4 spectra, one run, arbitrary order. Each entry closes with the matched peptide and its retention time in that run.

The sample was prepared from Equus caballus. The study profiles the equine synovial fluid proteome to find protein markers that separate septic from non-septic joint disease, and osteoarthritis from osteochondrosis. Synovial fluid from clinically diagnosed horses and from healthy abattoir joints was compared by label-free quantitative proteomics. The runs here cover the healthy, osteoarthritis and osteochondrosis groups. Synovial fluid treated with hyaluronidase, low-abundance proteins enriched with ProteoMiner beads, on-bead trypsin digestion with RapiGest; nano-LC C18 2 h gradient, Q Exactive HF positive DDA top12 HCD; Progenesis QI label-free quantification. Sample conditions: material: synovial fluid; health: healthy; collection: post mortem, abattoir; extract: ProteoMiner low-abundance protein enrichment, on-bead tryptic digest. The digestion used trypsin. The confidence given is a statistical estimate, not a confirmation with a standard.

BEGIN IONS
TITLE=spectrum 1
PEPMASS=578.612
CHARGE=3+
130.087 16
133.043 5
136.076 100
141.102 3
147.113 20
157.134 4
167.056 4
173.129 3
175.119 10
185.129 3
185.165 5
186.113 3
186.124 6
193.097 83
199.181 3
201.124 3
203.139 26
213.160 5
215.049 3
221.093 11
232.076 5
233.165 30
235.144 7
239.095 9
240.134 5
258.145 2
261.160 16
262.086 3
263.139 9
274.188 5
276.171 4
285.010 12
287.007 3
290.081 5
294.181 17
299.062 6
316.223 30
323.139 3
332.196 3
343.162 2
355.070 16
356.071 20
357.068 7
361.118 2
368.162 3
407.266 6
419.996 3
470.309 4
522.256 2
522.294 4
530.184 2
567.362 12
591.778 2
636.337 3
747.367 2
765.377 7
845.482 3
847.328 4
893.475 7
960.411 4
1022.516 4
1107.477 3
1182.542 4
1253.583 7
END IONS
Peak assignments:
y1-NH3: 130.087
imm. C(cam): 133.043
imm. Y: 136.076
y1: 147.113
int(LA-CO): 157.134
int(LA): 185.129
a2: 193.097
b2: 221.093
int(AC[+57.0215]): 232.076
int(FL-CO): 233.165
int(EK-H2O): 240.134
int(EK): 258.145
int(FL): 261.160
int(C[+57.0215]E-CO): 262.086
y2-H2O: 276.171
int(C[+57.0215]E): 290.081
y2: 294.181
int(FLA): 332.196
int(NDL): 343.162
int(AC[+57.0215]E): 361.118
b3: 368.162
y3: 407.266
y4: 522.294
y9²⁺: 591.778
y5: 636.337
y6-H2O: 747.367
y6: 765.377
y7: 893.475
y8: 1022.516
y9: 1182.542
y10: 1253.583
Rank 1: GYFLAC[+57.0215]EKENDLFK (high, 99%)
tR = 43.1 min

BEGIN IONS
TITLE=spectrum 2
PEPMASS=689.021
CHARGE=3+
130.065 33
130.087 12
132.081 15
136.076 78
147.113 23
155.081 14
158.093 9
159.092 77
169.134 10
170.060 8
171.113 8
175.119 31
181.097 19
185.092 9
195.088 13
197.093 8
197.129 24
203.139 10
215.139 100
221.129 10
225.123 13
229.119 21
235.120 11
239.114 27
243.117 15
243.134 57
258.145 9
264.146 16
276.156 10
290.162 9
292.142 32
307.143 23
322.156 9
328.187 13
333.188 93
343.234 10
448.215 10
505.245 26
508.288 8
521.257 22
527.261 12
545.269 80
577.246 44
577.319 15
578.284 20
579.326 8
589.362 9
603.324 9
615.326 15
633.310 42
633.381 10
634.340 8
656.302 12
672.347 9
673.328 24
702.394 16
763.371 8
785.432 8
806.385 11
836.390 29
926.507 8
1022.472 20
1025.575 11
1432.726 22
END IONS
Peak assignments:
imm. Y: 136.076
int(PG): 155.081
y1-NH3: 158.093
imm. W: 159.092
int(VP-CO): 169.134
y1: 175.119
int(GH): 195.088
int(VP): 197.129
a2: 215.139
b2-H2O: 225.123
int(HP): 235.120
b2: 243.134
int(PGH): 292.142
y3: 333.188
y4: 448.215
y5-H2O: 527.261
y5: 545.269
int(PGHPTL): 603.324
y6-NH3: 656.302
y6: 673.328
y7: 836.390
b9-H2O: 926.507
y8: 1022.472
b10-H2O: 1025.575
y12: 1432.726
Rank 1: ELVPGHPTLVWYQPDGTR (high, 99%)
tR = 47.4 min

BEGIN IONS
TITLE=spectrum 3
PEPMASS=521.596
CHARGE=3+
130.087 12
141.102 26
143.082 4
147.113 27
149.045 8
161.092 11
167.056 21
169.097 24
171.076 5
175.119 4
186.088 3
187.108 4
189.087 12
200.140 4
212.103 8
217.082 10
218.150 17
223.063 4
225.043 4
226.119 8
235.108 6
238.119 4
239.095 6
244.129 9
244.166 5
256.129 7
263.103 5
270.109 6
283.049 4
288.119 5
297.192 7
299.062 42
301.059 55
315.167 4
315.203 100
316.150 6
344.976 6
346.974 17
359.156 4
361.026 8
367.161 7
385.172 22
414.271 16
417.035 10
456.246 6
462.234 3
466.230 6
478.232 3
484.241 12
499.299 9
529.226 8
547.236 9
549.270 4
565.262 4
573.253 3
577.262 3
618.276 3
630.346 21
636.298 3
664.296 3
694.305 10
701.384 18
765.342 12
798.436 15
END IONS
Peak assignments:
y1-NH3: 130.087
y1: 147.113
a2: 161.092
b2-H2O: 171.076
b2: 189.087
y2-H2O: 200.140
y2: 218.150
int(PAS-H2O): 238.119
int(PAS): 256.129
int(ASE-H2O): 270.109
int(ASE): 288.119
y3-H2O: 297.192
y3: 315.203
int(SEV): 316.150
int(DKD): 359.156
int(PASE): 385.172
y4: 414.271
int(KDFA): 462.234
int(PASEV): 484.241
b5-H2O: 529.226
b5: 547.236
y6: 630.346
b6: 694.305
y7: 701.384
b7: 765.342
y8: 798.436
Rank 1: TSDKDFAPASEVPAK (high, 99%)
tR = 26.2 min

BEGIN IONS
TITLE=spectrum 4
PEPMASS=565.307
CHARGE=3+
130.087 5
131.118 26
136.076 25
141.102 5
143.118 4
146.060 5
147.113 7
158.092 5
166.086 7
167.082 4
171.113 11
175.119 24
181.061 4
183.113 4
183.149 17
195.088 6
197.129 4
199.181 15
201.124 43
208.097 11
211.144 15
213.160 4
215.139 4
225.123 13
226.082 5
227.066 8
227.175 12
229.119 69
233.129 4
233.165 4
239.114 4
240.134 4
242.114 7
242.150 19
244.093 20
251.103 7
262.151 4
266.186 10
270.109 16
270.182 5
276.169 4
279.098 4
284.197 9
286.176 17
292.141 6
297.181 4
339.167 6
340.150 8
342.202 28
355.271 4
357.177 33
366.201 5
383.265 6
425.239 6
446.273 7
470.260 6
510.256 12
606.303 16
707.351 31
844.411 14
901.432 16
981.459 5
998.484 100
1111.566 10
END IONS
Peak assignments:
y1-NH3: 158.092
y1: 175.119
b2-NH3: 225.123
b2: 242.150
y2: 262.151
int(PGH): 292.141
b3-H2O: 339.167
b3-NH3: 340.150
int(DLL): 342.202
b3: 357.177
y4: 446.273
b4: 470.260
y5: 606.303
y6: 707.351
y7: 844.411
y8: 901.432
y9-NH3: 981.459
y9: 998.484
y10: 1111.566
Rank 1: IQDLLLPGHTC[+57.0215]ALSR (high, 99%)
tR = 39.3 min